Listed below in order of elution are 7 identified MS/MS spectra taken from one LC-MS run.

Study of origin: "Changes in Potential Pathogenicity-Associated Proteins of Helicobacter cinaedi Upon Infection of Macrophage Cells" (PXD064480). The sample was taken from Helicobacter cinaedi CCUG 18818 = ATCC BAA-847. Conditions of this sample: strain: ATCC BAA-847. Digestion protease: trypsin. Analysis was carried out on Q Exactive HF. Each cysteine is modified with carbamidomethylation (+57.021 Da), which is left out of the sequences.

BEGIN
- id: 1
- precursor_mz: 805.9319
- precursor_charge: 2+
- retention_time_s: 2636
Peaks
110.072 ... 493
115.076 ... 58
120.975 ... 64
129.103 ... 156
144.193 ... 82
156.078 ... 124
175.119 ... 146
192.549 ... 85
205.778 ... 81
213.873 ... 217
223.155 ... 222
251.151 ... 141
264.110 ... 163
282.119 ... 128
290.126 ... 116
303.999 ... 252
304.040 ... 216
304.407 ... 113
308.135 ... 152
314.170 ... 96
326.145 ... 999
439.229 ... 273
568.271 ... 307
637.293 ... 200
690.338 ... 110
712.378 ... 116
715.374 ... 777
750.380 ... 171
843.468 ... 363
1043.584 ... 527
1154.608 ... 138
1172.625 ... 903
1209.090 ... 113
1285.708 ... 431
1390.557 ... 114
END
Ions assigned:
110.072 → imm(H)
175.119 → y1+
223.155 → internal HI-CO
251.151 → internal HI
308.135 → b3-H2O+
326.145 → b3+
439.229 → b4+
568.271 → b5+
637.293 → b6-H2O+
715.374 → y6+
750.380 → b7-H2O+
843.468 → y7+
1043.584 → y9+
1154.608 → y10-H2O+
1172.625 → y10+
1285.708 → y11+
Putative peptide: STHIESIKPSNLER [90%]
Modifications: none
Bonds covered: 6 of 13
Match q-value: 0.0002

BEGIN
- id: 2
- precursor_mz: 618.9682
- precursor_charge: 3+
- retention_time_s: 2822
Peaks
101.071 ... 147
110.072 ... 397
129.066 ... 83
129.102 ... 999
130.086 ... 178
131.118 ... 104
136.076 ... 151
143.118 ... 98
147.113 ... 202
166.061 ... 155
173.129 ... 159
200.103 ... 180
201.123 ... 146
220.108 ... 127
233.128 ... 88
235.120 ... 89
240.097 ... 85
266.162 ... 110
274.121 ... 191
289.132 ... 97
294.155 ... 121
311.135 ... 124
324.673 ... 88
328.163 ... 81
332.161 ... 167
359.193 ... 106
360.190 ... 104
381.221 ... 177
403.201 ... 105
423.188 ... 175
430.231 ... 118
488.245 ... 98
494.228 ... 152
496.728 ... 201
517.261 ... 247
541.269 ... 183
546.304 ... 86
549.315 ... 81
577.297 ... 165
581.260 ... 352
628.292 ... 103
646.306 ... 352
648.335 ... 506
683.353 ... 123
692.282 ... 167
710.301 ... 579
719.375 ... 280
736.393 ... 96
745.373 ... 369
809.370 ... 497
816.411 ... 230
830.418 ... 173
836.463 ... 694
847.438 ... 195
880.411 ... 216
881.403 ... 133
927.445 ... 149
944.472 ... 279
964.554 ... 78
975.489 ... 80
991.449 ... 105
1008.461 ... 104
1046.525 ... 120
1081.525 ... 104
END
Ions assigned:
101.071 → imm(Q)
129.102 → y1-H2O+
130.086 → y1-NH3+
136.076 → imm(Y)
147.113 → y1+
324.673 → b6++
328.163 → internal AQQ
332.161 → internal PYA
359.193 → y3-CH4SO+
360.190 → b7++
423.188 → y3+
430.231 → y4-CH4SO+
488.245 → b9++
494.228 → y4+
517.261 → y5-CH4SO+
577.297 → b5+
581.260 → y5+
646.306 → y6-CH4SO+
648.335 → b6+
710.301 → y6+
719.375 → b7+
745.373 → y7-CH4SO+
809.370 → y7+
816.411 → y8-CH4SO+
847.438 → b8+
880.411 → y8+
944.472 → y9-CH4SO+
975.489 → b9+
1008.461 → y9+
1046.525 → b10+
Putative peptide: KSTPYAAQQAVESAM(+15.99)EK [99%]
Modifications: oxidation on M15
Bonds covered: 11 of 16
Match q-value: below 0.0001

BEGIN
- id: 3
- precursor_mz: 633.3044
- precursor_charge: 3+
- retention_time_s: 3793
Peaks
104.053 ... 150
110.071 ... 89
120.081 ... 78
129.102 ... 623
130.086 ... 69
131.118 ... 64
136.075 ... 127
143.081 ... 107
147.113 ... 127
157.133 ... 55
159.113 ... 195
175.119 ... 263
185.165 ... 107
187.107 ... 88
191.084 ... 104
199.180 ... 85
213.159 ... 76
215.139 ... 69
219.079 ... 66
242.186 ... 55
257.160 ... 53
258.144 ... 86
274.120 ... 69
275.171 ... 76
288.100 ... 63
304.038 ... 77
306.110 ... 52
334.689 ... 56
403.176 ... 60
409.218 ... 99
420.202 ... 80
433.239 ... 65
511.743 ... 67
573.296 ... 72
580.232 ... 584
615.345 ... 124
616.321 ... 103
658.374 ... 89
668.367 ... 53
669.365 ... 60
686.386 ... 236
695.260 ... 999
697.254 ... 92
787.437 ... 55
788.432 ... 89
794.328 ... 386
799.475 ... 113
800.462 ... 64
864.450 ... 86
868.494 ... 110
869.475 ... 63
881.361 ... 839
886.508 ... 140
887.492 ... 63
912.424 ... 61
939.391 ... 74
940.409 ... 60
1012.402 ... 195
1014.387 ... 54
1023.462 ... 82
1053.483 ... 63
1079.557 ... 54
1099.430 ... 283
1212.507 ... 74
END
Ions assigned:
104.053 → imm(M)
159.113 → internal SV-CO
175.119 → y1+
187.107 → internal SV
191.084 → internal SM-CO
219.079 → internal SM
242.186 → b2+
288.100 → internal SMS-H2O
306.110 → internal SMS
334.689 → b7-H2O++
403.176 → y3-NH3+
420.202 → y3+
580.232 → y4+
615.345 → b6+
668.367 → b7-H2O+
686.386 → b7+
695.260 → y5+
794.328 → y6+
799.475 → b8+
868.494 → b9-H2O+
869.475 → b9-NH3+
881.361 → y7+
886.508 → b9+
1012.402 → y8+
1099.430 → y9+
1212.507 → y10+
Putative peptide: IKGTNTALSMSVDCNMR [98%]
Modifications: only the fixed ones
Bonds covered: 11 of 16
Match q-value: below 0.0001

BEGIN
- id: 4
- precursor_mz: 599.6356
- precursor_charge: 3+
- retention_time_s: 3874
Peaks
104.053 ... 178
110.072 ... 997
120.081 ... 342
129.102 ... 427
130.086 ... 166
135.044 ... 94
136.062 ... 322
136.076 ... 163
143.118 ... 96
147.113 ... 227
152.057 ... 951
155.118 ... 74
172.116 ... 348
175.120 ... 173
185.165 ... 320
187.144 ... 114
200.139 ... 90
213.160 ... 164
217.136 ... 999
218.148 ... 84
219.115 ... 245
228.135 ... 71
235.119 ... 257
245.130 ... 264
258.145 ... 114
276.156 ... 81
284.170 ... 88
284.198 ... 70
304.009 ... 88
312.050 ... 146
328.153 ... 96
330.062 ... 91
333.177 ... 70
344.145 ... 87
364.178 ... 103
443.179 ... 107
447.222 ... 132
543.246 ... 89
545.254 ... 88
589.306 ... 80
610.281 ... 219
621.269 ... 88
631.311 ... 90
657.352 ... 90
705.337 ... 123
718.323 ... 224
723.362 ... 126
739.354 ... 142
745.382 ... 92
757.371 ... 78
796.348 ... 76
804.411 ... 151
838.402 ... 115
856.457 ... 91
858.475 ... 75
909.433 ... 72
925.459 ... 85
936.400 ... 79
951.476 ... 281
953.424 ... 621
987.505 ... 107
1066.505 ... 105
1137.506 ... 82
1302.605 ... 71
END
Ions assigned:
110.072 → imm(H)
120.081 → imm(F)
129.102 → y1-H2O+
130.086 → y1-NH3+
136.076 → imm(Y)
147.113 → y1+
235.119 → b2+
284.170 → y2+
364.178 → b3-H2O+
589.306 → y5+
631.311 → b11-H2O++
739.354 → b6-H2O+
757.371 → b6+
925.459 → b8-H2O+
1302.605 → y11+
Putative peptide: HPFIFDVSHQAYAHK [90%]
Modifications: none
Bonds covered: 6 of 14
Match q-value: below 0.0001

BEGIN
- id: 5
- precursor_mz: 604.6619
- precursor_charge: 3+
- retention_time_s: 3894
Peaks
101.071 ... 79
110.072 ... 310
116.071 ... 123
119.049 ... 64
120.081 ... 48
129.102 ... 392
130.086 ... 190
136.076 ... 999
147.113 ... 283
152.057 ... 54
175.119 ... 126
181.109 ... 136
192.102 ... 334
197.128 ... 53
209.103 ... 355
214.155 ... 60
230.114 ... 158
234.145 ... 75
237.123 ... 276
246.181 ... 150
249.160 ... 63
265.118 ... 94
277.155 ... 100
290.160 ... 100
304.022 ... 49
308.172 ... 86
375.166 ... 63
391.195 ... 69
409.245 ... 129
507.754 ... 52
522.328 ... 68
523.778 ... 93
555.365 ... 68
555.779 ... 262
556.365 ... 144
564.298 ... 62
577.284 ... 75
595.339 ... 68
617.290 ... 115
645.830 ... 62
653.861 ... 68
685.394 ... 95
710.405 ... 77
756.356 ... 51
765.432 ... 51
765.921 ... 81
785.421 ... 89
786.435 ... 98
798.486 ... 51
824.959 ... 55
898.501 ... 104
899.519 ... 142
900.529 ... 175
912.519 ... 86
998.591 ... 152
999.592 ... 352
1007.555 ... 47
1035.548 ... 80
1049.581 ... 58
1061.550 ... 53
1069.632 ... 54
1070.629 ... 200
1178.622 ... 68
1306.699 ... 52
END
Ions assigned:
101.071 → imm(Q)
110.072 → imm(H)
129.102 → y1-H2O+
130.086 → y1-NH3+
136.076 → imm(Y)
147.113 → y1+
230.114 → internal TQ
237.123 → a2+
246.181 → y2+
249.160 → internal LY-CO
265.118 → b2+
277.155 → internal LY
375.166 → b3-H2O+
391.195 → internal NLY
409.245 → y3+
507.754 → b8++
522.328 → y4+
555.779 → b9-NH3++
564.298 → b9++
645.830 → b10++
653.861 → y10++
685.394 → y5+
710.405 → y11++
765.432 → y12-H2O++
765.921 → y12-NH3++
824.959 → y13++
912.519 → y7+
1049.581 → y8+
1178.622 → y9+
Putative peptide: YTQIKEHNLYLYVK [99%]
Modifications: none
Bonds covered: 13 of 13
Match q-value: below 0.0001

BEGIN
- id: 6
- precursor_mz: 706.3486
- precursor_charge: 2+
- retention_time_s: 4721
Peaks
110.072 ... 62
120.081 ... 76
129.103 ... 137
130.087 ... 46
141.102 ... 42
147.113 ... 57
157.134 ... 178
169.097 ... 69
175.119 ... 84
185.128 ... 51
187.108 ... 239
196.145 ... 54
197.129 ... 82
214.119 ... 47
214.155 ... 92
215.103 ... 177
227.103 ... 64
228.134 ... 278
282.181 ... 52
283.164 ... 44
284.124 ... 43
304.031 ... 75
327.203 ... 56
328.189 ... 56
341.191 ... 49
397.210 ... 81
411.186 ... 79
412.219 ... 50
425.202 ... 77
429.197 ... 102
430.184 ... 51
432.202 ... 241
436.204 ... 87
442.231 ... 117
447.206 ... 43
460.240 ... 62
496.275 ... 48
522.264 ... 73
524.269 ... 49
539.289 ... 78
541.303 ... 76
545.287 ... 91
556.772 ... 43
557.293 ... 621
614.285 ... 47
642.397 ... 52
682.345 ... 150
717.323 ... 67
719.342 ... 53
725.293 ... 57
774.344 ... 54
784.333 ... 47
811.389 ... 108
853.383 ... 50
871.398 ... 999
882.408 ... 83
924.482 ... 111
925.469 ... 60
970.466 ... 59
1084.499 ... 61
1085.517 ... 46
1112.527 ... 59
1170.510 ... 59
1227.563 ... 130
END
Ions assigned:
110.072 → imm(H)
157.134 → a2+
175.119 → y1+
185.128 → b2+
425.202 → b8-H2O++
432.202 → y3+
545.287 → y4+
556.772 → y9++
614.285 → y10++
682.345 → y5+
811.389 → y6+
1112.527 → y9+
1227.563 → y10+
Putative peptide: AIDGMLEHLPCR [99%]
Modifications: only the fixed ones
Bonds covered: 7 of 11
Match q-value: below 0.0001

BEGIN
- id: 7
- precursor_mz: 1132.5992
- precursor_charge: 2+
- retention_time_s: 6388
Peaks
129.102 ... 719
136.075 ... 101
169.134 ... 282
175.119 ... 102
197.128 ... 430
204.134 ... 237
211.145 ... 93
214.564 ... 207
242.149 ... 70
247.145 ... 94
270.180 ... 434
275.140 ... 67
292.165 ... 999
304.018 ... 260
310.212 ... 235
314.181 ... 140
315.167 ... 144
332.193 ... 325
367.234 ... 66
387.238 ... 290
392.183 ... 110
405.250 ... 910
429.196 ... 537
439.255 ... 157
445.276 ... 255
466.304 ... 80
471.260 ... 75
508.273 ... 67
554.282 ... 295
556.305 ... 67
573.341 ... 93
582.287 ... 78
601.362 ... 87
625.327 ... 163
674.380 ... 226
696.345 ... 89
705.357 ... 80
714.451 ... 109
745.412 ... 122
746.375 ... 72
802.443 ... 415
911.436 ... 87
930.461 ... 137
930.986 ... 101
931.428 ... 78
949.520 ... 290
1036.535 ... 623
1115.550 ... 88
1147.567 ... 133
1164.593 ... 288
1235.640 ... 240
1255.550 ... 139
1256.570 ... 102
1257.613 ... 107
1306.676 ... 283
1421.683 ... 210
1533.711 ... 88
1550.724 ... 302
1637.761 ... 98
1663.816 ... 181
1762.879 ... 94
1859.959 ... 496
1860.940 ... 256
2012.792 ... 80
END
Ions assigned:
129.102 → y1-H2O+
136.075 → imm(Y)
169.134 → internal PV-CO
197.128 → internal PV
204.134 → y2+
211.145 → internal IP
242.149 → internal QI
275.140 → b2-NH3+
292.165 → b2+
310.212 → internal IPV
314.181 → y3-H2O+
315.167 → y3-NH3+
332.193 → y3+
387.238 → b3-H2O+
405.250 → b3+
429.196 → internal IEDA
439.255 → internal PVIE
445.276 → y4+
554.282 → internal PVIED
556.305 → y5-NH3+
573.341 → y5+
601.362 → b5+
674.380 → y6+
714.451 → b6+
745.412 → y7+
802.443 → y8+
930.461 → y18++
949.520 → y9+
1036.535 → y10+
1147.567 → y11-NH3+
1164.593 → y11+
1235.640 → y12+
1306.676 → y13+
1421.683 → y14+
1533.711 → y15-NH3+
1550.724 → y15+
1663.816 → y16+
1762.879 → y17+
1859.959 → y18+
Putative peptide: YKIPVIEDAAQSFGATQIQGK [99%]
Modifications: none
Bonds covered: 18 of 20
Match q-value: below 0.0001